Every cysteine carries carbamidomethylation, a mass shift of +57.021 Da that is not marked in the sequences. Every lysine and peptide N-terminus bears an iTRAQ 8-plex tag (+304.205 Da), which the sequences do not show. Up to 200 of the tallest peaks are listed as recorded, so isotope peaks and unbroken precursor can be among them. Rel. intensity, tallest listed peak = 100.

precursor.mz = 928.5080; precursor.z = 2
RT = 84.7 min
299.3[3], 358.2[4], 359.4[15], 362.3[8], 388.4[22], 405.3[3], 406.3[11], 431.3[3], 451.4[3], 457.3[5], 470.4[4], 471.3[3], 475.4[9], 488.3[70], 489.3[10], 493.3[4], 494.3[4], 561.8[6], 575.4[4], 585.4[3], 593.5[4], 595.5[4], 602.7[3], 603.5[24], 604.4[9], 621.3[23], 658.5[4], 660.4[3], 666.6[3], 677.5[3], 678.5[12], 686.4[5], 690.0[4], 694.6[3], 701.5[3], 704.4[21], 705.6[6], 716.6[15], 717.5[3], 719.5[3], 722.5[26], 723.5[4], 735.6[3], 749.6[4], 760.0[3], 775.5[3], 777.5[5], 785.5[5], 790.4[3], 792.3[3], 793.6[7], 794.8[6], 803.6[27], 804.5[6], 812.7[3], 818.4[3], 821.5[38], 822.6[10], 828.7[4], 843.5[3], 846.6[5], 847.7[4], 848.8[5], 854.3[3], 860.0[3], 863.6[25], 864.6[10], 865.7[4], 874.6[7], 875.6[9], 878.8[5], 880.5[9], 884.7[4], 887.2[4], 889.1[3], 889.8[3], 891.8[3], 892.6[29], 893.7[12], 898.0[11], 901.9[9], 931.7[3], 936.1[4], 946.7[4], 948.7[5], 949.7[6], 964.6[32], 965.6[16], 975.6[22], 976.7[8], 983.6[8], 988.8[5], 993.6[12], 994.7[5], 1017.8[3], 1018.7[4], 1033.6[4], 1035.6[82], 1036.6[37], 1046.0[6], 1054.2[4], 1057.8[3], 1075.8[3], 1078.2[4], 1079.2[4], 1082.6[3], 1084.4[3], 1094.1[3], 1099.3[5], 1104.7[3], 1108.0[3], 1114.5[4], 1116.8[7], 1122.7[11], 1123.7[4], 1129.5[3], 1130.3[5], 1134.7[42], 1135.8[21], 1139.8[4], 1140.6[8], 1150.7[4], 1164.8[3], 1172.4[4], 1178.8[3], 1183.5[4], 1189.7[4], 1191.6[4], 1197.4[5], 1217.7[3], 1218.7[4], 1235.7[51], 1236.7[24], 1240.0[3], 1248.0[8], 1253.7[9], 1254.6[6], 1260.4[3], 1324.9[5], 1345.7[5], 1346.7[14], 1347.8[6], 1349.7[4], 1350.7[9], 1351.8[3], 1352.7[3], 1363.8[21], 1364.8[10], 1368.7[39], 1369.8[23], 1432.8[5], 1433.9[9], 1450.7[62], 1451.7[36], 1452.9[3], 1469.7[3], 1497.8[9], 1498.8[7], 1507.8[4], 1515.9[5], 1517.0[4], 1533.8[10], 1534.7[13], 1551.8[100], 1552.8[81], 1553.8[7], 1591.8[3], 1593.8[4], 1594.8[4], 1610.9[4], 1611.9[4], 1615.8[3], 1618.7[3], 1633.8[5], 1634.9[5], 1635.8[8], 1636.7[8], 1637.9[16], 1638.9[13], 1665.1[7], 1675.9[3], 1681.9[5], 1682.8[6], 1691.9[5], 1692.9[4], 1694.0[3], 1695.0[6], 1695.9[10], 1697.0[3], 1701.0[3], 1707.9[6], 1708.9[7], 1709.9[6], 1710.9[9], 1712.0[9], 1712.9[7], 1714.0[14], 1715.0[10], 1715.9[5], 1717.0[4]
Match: TSQTVATFLDELAR (confidence 99%)
Elemental formula: C74[13C]7H134N21[15N]O27 | Error: +1.1 ppm | Share of listed intensity explained: 56% | Protein match: Thimet oligopeptidase (Thop1, P24155) | Order not shown by the fragments: none
Peaks accounted for: y3 at 359.4 | b1 at 406.3 | y4-H2O at 470.4 | b2-H2O at 475.4 | y4 at 488.3 | y4 M+1 at 489.3 | b2 at 493.3 | y5-H2O at 585.4 | a3 at 593.5 | y5 or b3-H2O at 603.5 | b3 at 621.3 | b4-H2O at 704.4 | b4-H2O M+1 at 705.6 | y6 at 716.6 | y6 M+1 at 717.5 | b4 at 722.5 | b4 M+1 at 723.5 | a5 at 793.6 | b5-H2O at 803.6 | b5 at 821.5 | b5 M+1 at 822.6 | y7 at 863.6 | y7 M+1 at 864.6 | b6-H2O at 874.6 | b6-NH3 at 875.6 | b6 at 892.6 | b6 M+1 at 893.7 | y8 at 964.6 | y8 M+1 at 965.6 | b7-H2O at 975.6 | b7-H2O M+1 at 976.7 | b7 at 993.6 | b7 M+1 at 994.7 | y9 at 1035.6 | y9 M+1 at 1036.6 | b8-H2O at 1122.7 | y10 at 1134.7 | y10 M+1 at 1135.8 | b8 at 1140.6 | y11-H2O at 1217.7 | y11-NH3 at 1218.7 | y11 at 1235.7 | y11 M+1 at 1236.7 | b9 at 1253.7 | b9 M+1 at 1254.6 | y12-NH3 at 1346.7 | y12-NH3 M+1 at 1347.8 | b10-H2O at 1350.7 | y12 at 1363.8 | y12 M+1 at 1364.8 | b10 at 1368.7 | b10 M+1 at 1369.8 | y13-H2O at 1432.8 | y13-NH3 at 1433.9 | y13 at 1450.7 | y13 M+1 at 1451.7 | b11 at 1497.8 | b11 M+1 at 1498.8 | b12 at 1610.9 | b12 M+1 at 1611.9 | b13 at 1681.9 | b13 M+1 at 1682.8

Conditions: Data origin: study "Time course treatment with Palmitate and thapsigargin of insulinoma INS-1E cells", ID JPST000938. Source species: Rattus rattus. Recorded for this sample: material: INS-1E insulinoma cells; strain: INS-1E. The peptides come from proteins digested with trypsin. The fragmentation method was CID, and the measurements were made on LTQ Orbitrap Velos. Fragment tolerance: 0.5 m/z.